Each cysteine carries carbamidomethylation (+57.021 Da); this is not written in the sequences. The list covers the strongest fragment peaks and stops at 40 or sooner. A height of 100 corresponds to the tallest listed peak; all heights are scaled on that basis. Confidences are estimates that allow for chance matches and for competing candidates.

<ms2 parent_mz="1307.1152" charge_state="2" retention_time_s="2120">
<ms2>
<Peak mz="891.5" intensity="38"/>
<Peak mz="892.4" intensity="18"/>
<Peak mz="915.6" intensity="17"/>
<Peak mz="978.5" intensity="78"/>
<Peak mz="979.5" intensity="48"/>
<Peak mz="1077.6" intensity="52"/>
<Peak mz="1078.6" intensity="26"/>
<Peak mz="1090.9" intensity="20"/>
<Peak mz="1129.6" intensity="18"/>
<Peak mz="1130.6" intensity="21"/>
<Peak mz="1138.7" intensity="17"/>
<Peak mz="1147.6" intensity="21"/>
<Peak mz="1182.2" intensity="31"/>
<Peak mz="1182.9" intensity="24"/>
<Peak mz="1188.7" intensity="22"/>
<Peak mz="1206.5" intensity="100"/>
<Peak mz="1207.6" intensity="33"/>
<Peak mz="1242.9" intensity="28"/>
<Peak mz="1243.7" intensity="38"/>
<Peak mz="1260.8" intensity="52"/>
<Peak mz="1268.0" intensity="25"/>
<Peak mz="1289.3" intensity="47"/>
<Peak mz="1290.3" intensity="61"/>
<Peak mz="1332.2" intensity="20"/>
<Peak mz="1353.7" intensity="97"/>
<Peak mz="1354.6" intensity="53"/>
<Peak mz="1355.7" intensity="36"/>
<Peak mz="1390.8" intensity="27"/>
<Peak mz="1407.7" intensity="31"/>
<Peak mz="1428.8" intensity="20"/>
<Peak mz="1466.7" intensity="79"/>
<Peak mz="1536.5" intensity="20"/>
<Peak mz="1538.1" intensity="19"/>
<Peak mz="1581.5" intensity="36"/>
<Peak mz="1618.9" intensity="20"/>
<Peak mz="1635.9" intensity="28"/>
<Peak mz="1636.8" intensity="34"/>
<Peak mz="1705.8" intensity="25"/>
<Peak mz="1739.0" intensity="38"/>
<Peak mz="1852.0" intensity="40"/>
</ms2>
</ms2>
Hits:
1. AFVDDDVNGTLLFEVSGSEDNIEK | probable, 90%
Modifications: none
Chemical formula: C113H173N27O44
Backbone bonds with an ion: 7 of 23
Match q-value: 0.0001
Observed mass: 2612.216 Da
Identified fragments:
y11: 1206.5
y12: 1353.7
y13: 1466.7
y9: 978.5
y12 iso1: 1354.6
b12: 1260.8
y10: 1077.6
y9 iso1: 979.5
y17: 1852.0
y8: 891.5
b12-NH3: 1243.7
b15 iso1: 1636.8
y11 iso1: 1207.6
b13: 1407.7
b15: 1635.9
y10 iso1: 1078.6
b16-NH3: 1705.8
y11-H2O: 1188.7
b11: 1147.6
b11-NH3: 1130.6
b15-NH3: 1618.9
b11-H2O: 1129.6
y8 iso1: 892.4
b9-H2O: 915.6

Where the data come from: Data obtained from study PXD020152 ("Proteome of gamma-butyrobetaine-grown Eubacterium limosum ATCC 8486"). Taxon: Eubacterium limosum. Experimental condition: strain: ATCC 8486; genome: CP019962.1; material: cells; treatment: gamma-butyrobetaine as growth substrate; dose: 50 mM; medium: defined anaerobic low salt medium. Proteolysis was carried out with trypsin. Data acquired on Orbitrap Fusion. MS2 resolution: low (0.5 m/z tolerance).